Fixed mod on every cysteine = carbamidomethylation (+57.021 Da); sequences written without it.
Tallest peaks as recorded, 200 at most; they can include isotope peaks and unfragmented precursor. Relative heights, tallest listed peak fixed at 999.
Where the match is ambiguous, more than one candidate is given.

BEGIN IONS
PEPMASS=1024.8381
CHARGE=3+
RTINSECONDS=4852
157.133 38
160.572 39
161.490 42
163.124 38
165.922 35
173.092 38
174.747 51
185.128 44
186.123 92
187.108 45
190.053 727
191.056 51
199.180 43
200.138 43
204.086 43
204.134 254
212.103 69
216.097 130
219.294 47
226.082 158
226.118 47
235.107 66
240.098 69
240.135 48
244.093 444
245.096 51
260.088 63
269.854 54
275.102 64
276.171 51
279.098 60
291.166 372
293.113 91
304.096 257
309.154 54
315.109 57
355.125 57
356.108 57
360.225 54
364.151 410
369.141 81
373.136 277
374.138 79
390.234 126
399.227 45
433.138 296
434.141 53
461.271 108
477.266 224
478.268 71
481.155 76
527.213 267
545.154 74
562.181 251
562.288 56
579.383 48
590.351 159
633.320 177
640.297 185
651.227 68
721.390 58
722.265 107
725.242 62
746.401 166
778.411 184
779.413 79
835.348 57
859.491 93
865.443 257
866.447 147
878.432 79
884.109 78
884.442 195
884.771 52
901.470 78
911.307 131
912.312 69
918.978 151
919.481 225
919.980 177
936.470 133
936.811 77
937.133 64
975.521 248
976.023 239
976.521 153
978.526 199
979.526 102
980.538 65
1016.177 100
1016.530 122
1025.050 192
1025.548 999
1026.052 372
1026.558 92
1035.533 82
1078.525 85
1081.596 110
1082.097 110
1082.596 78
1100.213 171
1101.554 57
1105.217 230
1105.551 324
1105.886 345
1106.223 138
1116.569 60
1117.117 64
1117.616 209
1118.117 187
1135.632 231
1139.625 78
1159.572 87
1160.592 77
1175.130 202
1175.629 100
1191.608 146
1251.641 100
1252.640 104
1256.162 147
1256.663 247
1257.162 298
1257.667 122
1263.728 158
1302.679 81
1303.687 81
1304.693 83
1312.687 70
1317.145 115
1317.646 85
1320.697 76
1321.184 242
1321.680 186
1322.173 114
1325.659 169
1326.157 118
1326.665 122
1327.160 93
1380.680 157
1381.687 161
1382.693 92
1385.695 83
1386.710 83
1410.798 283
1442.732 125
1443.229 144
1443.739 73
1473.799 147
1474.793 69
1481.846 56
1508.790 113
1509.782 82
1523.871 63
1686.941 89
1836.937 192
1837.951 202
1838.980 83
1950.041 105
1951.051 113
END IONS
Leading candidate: (ac)-M(ox)NEEYDAIVLGTGLKECILSGMLSVSGK, confident, 99%
Formula: C131H218N32O46S3
Theoretical neutral mass: 3071.4865 Da
Mass error: +1.9 ppm
Matched intensity: 42%
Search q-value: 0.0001
Protein: Rab GDP dissociation inhibitor (Gdi, Q9VLB7)
Protein positions: 1-28
Observed mass: 3071.492 Da
Order not shown by the fragments: I8-V9, G11-L14, C17-I18, G27-K28
Peak annotations: b1 190.053; y3 291.166; y24(2+) iso2 1257.162; b3 433.138; NEE internal 373.136; b2 304.096; y9 865.443; y2 204.134; b4 562.181; y19(2+) 975.521; y24(2+) iso1 1256.663; y19(2+) iso1 976.023; y18(2+) iso1 919.481; y5 477.266; y18 iso1 1837.951; y10 978.526; y18 1836.937; y8 778.411; y18(2+) iso2 919.980; y13 iso1 1381.687; y6 590.351; y13 1380.680; y19(2+) iso2 976.521; y18(2+) 918.978; y9 iso1 866.447; y24(2+) 1256.162; b7 911.307; GTG internal 216.097; y4 390.234; y24(2+) iso3 1257.667; y19 iso1 1951.051; y14 1508.790; y21(2+) 1081.596; y21(2+) iso1 1082.097; y19 1950.041; y12 iso1 1252.640; y10 iso1 979.526; y12 1251.641; y2-H2O 186.123; y13 iso2 1382.693; y14 iso1 1509.782; b3-CH4SO 369.141; y8 iso1 779.413; NEE internal iso1 374.138; y21(2+) iso2 1082.596; b4-NH3 545.154; y5 iso1 478.268; b7 iso1 912.312; b2-CH4SO 240.098; y10 iso2 980.538; y22(2+) 1117.117; b5 725.242; y7 721.390; NEE-H2O internal 355.125; b3 iso1 434.141; b1 iso1 191.056; y2-NH3 187.108

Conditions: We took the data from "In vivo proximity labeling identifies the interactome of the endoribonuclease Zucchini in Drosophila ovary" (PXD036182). The sample was prepared from Drosophila melanogaster. Sample details: material: ovary; genotype: transgenic Zucchini-TurboID; treatment: bait: Zucchini-TurboID; extract: streptavidin-enriched biotinylated peptides. Protease used: trypsin. Setup: Orbitrap Eclipse, HCD.